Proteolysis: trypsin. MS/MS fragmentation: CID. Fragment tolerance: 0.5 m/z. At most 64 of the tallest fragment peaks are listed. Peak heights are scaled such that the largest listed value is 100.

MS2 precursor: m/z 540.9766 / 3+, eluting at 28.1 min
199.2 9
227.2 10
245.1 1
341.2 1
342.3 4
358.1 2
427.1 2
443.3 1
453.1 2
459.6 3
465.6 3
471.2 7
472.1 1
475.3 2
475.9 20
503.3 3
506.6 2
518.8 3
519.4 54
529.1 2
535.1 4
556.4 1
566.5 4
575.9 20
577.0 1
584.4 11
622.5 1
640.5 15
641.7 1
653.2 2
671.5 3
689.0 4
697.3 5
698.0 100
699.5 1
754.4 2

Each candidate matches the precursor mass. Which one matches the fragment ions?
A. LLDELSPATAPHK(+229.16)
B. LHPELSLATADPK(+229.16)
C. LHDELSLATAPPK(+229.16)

The answer is A. The counts of b and y ions that match are 13 for A, 1 for B and 2 for C.

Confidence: very high, 99%
Peaks accounted for: 698.0 y11^2+; 519.4 y8^2+; 575.9 y9^2+; 475.9 y7^2+; 640.5 y10^2+; 584.4 b5; 227.2 b2; 199.2 a2; 471.2 b4; 342.3 b3; 689.0 y11-18^2+; 535.1 prec-18^3+; 671.5 b6; 754.4 y12^2+; 472.1 b4 isotope